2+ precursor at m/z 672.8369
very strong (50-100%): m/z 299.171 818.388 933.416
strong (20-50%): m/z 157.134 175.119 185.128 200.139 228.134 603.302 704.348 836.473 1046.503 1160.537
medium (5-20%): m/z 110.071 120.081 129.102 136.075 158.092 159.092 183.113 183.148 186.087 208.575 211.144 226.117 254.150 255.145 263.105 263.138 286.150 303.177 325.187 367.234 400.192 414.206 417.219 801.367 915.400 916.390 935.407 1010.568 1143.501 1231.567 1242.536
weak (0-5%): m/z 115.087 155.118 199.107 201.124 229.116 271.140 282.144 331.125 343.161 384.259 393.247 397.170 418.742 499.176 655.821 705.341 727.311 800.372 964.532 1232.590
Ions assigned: 175.119 y1 +R, 303.177 y2 +Q, 417.219 y3 +N, 603.302 y4 +W, 704.348 y5 +T, 818.388 y6 +N, 933.416 y7 +D, 1046.503 y8 +I, 1160.537 y9 +N, 1231.567 y10 +A, 185.128 b2 +LA, 299.171 b3 +N, 158.092 y1-NH3, 286.150 y2-NH3, 400.192 y3-NH3, 800.372 y6-H2O, 801.367 y6-NH3, 915.400 y7-H2O, 916.390 y7-NH3, 282.144 b3-NH3, 157.134 a2, 186.087 internal AN, 200.139 internal NI-CO, 201.124 internal ID-CO, 228.134 internal NI, 229.116 internal ID, 331.125 internal DNT, 343.161 internal NID, 159.092 immonium W
Plausible peptides:
1. LANIDNTWNQR - almost certain, 99%
Calculated monoisotopic mass: 1343.6582 Da
Precursor mass error: +0.8 ppm
Residues whose order the peaks leave open: none

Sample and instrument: The proteins were cleaved with trypsin. The spectra come from Q Exactive, and fragmentation was by HCD.